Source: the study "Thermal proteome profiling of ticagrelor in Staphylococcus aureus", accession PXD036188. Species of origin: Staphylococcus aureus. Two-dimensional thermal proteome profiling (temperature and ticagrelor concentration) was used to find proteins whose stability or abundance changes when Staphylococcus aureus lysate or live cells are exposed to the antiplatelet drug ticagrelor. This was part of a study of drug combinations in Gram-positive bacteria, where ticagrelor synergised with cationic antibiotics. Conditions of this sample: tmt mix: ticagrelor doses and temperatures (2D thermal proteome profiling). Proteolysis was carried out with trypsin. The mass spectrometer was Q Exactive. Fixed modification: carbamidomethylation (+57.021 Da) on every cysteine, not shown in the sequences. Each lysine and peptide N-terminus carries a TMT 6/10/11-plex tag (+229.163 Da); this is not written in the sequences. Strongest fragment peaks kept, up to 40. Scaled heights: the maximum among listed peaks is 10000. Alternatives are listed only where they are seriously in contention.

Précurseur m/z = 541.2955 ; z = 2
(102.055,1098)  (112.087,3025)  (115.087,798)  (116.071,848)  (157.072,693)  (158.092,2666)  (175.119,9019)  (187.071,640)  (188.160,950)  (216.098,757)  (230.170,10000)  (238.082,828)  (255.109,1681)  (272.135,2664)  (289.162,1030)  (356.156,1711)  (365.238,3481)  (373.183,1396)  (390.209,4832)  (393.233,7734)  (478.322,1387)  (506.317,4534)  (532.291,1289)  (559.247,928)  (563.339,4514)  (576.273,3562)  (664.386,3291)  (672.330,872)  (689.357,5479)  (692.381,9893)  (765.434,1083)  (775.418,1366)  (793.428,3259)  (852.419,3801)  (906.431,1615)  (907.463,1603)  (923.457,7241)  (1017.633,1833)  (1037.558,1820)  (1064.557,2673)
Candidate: YIGETNR, probability 99%
Modified residues: only the fixed ones
Formula: C44[13C]4H77N12[15N]O15
Theoretical neutral mass: 1080.5767 Da
Error: -0.2 ppm
Bonds covered: 6 of 6
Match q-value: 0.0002
Assignments: [(102.055, "Imm-E"), (112.087, "Imm-R-NH3"), (158.092, "y1-NH3"), (175.119, "y1"), (187.071, "int. GE"), (216.098, "int. TN"), (230.170, "cleaved tag"), (272.135, "y2-NH3"), (289.162, "y2"), (365.238, "a1"), (373.183, "y3-NH3"), (390.209, "y3"), (393.233, "b1"), (478.322, "a2"), (506.317, "b2"), (532.291, "precursor-H2O++"), (559.247, "y5-NH3"), (563.339, "b3"), (576.273, "y5"), (664.386, "a4"), (672.330, "y6-NH3"), (689.357, "y6"), (692.381, "b4"), (765.434, "a5"), (775.418, "b5-H2O"), (793.428, "b5"), (907.463, "b6")]